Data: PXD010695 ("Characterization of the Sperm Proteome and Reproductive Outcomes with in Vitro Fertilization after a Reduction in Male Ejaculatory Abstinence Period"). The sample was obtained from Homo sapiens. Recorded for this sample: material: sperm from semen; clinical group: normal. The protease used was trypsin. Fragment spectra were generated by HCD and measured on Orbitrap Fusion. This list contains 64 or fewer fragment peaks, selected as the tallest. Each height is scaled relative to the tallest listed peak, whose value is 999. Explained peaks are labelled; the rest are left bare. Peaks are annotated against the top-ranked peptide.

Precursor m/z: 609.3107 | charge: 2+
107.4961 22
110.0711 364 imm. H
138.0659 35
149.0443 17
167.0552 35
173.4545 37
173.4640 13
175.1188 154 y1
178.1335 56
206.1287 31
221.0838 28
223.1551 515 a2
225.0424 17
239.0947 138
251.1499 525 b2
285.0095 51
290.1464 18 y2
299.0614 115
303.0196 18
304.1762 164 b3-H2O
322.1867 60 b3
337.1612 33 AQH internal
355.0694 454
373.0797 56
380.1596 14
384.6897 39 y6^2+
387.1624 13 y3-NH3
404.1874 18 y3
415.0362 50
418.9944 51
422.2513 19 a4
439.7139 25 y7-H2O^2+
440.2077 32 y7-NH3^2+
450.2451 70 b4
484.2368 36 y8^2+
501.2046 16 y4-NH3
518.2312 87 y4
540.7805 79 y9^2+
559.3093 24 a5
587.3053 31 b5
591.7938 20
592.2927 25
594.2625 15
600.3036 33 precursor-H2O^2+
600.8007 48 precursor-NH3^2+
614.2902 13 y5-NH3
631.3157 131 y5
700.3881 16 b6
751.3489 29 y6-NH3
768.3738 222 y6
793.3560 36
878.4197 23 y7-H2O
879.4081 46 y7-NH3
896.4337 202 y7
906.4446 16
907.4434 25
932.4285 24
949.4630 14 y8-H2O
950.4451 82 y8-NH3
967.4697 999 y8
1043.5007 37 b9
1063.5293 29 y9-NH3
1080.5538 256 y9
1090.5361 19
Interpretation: HLAQHLNNDR, probability 99%
Molecular formula: C50H80N20O16 | Calculated mass: 1216.6061 Da | Intensity explained: 76% | Backbone bonds with an ion: 9 of 9 | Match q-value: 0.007 | Protein: Semenogelin-1 (SEMG1, P04279) | Protein's organism: Homo sapiens